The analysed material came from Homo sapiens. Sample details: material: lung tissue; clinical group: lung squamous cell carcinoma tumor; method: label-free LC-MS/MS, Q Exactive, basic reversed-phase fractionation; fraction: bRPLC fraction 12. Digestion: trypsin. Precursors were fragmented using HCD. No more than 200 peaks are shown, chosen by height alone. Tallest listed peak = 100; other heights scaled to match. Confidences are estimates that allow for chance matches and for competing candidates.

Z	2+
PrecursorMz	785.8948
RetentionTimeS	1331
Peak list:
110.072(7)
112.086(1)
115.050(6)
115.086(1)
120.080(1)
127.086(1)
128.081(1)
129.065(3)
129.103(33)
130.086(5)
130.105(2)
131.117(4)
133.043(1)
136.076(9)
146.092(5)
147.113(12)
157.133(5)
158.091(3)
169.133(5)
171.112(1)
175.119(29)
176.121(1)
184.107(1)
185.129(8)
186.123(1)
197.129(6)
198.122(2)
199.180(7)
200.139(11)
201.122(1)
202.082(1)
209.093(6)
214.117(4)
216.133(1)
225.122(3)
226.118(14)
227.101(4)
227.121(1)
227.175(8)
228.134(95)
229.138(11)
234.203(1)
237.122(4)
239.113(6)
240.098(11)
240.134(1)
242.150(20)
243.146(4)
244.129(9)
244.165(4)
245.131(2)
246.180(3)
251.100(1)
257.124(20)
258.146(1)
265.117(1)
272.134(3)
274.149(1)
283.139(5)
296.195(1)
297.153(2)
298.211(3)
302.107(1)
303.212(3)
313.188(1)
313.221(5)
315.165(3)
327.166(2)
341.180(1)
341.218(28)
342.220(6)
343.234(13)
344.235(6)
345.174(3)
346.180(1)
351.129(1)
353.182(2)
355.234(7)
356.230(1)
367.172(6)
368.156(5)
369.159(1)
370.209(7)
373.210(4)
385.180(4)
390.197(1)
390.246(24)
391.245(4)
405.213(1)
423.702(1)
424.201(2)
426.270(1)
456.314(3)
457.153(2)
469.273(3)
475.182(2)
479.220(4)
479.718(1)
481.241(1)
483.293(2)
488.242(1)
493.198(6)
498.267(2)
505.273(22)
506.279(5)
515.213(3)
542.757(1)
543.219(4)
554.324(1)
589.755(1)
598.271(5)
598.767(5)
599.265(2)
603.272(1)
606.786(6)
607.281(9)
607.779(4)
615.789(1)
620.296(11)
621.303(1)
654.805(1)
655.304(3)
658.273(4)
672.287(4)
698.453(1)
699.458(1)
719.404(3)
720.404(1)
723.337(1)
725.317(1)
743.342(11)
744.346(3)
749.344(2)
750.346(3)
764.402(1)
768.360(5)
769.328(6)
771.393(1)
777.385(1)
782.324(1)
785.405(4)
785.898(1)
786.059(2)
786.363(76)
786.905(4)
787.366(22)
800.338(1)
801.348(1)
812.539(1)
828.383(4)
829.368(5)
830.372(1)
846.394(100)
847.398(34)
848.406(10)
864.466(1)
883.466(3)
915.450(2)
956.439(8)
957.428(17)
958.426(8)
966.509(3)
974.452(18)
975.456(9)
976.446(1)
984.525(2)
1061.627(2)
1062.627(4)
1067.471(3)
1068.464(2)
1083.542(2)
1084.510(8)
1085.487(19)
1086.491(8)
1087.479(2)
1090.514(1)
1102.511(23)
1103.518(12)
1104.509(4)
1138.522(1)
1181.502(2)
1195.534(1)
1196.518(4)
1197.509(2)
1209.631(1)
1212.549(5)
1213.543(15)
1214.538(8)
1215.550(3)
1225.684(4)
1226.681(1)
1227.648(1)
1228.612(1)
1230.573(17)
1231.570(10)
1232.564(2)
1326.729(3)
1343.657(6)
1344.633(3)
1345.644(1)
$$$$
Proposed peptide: [Carbamyl]-ALLQQQPEDDSKR (prob. 99%)
Calculated monoisotopic mass: 1569.7747 Da
Explained intensity: 60%
Bonds covered: 12 of 12
Protein match: Signal recognition particle subunit SRP68 (SRP68, Q9UHB9)
Residues: 405-417
Taxon: Homo sapiens
Order not shown by the fragments: none
Fragment assignments: 112.086 [imm(R-NH3)], 115.050 [b_1], 158.091 [y_1-NH3], 175.119 [y_1], 176.121 [y_1 13C], 198.122 [internal QP-CO], 199.180 [internal LL-CO], 200.139 [a_2], 209.093 [internal PE-H2O], 216.133 [internal SK], 226.118 [internal QP], 227.101 [internal PE], 227.121 [internal QP 13C], 227.175 [internal LL], 228.134 [b_2], 229.138 [b_2 13C], 242.150 [internal LQ], 257.124 [internal QQ], 303.212 [y_2], 313.221 [a_3], 341.218 [b_3], 342.220 [b_3 13C], 355.234 [internal LLQ], 370.209 [internal LQQ], 390.246 [y_3], 391.245 [y_3 13C], 423.702 [y_7++], 457.153 [internal PEDD], 469.273 [b_4], 479.220 [y_8-NH3++], 479.718 [y_8-NH3++ 13C], 483.293 [internal LLQQ], 488.242 [y_4-NH3], 498.267 [internal LQQQ], 505.273 [y_4], 506.279 [y_4 13C], 542.757 [y_9-H2O++], 603.272 [y_5-NH3], 606.786 [y_10-H2O++], 607.281 [y_10-NH3++], 607.779 [y_10-NH3++ 13C], 615.789 [y_10++], 620.296 [y_5], 621.303 [y_5 13C], 672.287 [internal PEDDSK], 749.344 [y_6], 777.385 [precursor-NH3++], 785.898 [precursor++], 828.383 [y_7-H2O], 829.368 [y_7-NH3], 830.372 [y_7-NH3 13C], 846.394 [y_7], 847.398 [y_7 13C], 848.406 [y_7 13C2], 956.439 [y_8-H2O], 957.428 [y_8-NH3], 958.426 [y_8-NH3 13C], 974.452 [y_8], 975.456 [y_8 13C], 1084.510 [y_9-H2O], 1085.487 [y_9-NH3], 1086.491 [y_9-NH3 13C], 1102.511 [y_9], 1103.518 [y_9 13C], 1212.549 [y_10-H2O], 1213.543 [y_10-NH3], 1214.538 [y_10-NH3 13C], 1215.550 [y_10-NH3 13C2], 1230.573 [y_10], 1231.570 [y_10 13C], 1232.564 [y_10 13C2], 1343.657 [y_11]